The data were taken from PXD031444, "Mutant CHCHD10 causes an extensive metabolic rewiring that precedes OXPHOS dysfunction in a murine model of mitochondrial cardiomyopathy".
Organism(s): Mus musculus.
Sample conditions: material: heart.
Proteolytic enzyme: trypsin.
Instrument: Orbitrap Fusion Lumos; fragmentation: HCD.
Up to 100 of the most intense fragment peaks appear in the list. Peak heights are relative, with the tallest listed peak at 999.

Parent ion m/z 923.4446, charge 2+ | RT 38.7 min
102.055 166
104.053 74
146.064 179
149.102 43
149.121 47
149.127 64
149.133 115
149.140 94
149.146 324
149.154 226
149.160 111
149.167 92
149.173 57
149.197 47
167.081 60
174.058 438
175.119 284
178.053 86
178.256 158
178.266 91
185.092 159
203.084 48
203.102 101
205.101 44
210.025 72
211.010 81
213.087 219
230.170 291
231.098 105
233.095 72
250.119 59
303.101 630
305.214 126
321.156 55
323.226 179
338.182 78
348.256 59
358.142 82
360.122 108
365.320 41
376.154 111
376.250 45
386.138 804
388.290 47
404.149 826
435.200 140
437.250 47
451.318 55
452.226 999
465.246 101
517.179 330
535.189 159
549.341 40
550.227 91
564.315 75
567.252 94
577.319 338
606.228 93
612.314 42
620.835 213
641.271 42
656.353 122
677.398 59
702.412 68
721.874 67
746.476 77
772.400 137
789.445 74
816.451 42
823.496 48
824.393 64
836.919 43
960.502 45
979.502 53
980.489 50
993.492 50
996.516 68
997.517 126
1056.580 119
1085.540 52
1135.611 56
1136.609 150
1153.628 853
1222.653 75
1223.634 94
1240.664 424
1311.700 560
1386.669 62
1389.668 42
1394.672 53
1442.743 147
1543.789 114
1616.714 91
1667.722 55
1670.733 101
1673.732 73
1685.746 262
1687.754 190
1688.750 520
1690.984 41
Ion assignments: 175.119: y1 +R; 338.182: y2 +Y; 452.226: y3 +N; 567.252: y4 +D; 1056.580: y6 +GK(+304.21); 1153.628: y7 +P; 577.319: y7++; 1240.664: y8 +S; 620.835: y8++; 1311.700: y9 +A; 656.353: y9++; 1442.743: y10 +M; 721.874: y10++; 1543.789: y11 +T; 772.400: y11++; 836.919: y12++ +E; 174.058: b1 +(+42.01)-M; 303.101: b2 +E; 404.149: b3 +T; 535.189: b4 +M; 606.228: b5 +A; 1394.672: b10; 321.156: y2-NH3; 435.200: y3-NH3; 550.227: y4-NH3; 1135.611: y7-H2O; 1136.609: y7-NH3; 1222.653: y8-H2O; 1223.634: y8-NH3; 386.138: b3-H2O; 517.179: b4-H2O; 146.064: a1; 376.154: a3; 167.081: int(SP-H2O); 185.092: int(SP); 203.084: int(MA); 203.102: int(ET-CO); 205.101: int(TM-CO); 213.087: int(ET-H2O); 231.098: int(ET); 233.095: int(TM); 702.412: int(PGK(+304.21)D); 816.451: int(PGK(+304.21)DN); 102.055: immonium E; 104.053: immonium M; 305.214: tag ion
Peptide candidates:
  (+42.01)-METMASPGK(+304.21)DNYR (secure)
Modified residues: acetylation on the N-terminus and a TMTpro tag on K9
Theoretical neutral mass: 1844.8722 Da
Intensity explained: 66%
Bonds covered: 11 of 12
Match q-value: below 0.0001
Protein match: Importin subunit alpha-7 (Kpna6, O35345)
Taxon: Mus musculus
Residues whose order the peaks leave open: G8-K9